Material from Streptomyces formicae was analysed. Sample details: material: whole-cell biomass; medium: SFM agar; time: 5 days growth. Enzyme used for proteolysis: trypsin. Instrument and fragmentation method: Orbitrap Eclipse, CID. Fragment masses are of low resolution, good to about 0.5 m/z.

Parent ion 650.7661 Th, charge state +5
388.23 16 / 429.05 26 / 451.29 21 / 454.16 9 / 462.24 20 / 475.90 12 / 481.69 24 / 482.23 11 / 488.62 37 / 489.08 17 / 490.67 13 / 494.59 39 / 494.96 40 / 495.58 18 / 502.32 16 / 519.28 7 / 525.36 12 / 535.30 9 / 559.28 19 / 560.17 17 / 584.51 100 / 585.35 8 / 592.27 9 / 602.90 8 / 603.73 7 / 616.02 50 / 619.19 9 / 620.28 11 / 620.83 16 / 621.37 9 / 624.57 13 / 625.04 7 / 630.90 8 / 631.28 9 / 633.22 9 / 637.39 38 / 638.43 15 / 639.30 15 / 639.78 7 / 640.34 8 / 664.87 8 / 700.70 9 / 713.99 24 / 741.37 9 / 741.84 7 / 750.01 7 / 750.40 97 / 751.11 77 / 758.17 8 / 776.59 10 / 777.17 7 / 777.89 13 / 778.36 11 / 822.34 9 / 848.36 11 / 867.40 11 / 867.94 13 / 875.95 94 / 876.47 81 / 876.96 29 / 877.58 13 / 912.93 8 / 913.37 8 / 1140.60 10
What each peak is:
- y1, 451.29
- y11³⁺, 584.51
- a3 or y5²⁺, 592.27
- b3, 620.28
- y3, 637.39
- y3 13C, 638.43
- b9²⁺, 750.40
- b5, 822.34
- y11²⁺, 875.95
- b12²⁺, 913.37
Likeliest peptide: (+304.21)-DSLSDTGSK(+304.21)PVEQGGNK(+304.21)GEK(+304.21), probability 99%
Calculated monoisotopic mass: 3248.7995 Da
Precursor error: -1.6 ppm
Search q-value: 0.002
From protein: Secreted protein (KY5_3131c, A0A291Q8X8)
Location: 159-178
Species: Streptomyces formicae